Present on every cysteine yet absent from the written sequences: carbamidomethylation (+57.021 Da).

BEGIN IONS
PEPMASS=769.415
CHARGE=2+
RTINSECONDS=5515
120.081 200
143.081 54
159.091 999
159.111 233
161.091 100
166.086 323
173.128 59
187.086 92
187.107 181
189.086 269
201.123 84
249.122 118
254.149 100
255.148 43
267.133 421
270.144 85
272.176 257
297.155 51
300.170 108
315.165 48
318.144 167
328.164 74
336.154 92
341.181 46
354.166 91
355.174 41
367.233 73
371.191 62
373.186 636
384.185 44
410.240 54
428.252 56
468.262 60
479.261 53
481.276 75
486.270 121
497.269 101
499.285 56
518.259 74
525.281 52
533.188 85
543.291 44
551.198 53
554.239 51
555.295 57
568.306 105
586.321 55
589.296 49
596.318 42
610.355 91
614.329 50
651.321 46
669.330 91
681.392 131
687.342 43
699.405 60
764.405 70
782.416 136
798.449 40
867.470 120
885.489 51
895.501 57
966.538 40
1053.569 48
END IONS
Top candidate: SVWIGGSILASLSTF, secure
Modifications: none; Molecular formula: C72H112N16O21; Monoisotopic mass: 1536.8188 Da; Explained intensity: 66%; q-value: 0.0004; Residues whose order the peaks leave open: S1-V2, G6-S7, I8-L12
Peak assignments: 120.081 = immonium F; 159.091 = immonium W; 159.111 = a2; 161.091 = int ST-CO; 166.086 = y1; 173.128 = int SI-CO; 187.107 = b2; 189.086 = int ST; 201.123 = int SI; 249.122 = y2-H2O; 267.133 = y2; 272.176 = int WI-CO; 300.170 = int WI; 315.165 = int IGGS; 336.154 = y3-H2O; 354.166 = y3; 355.174 = b3-H2O; 373.186 = b3; 468.262 = b4-H2O; 486.270 = b4; 525.281 = b5-H2O; 543.291 = b5; 669.330 = b7-H2O; 687.342 = b7; 782.416 = b8-H2O; 895.501 = b9-H2O; 966.538 = b10-H2O; 1053.569 = b11-H2O

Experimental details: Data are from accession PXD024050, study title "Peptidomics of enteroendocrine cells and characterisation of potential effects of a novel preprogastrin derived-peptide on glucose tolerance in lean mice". Sample: Mus musculus. A protease was not used on the sample before the peptides were measured. MS instrument: Q Exactive.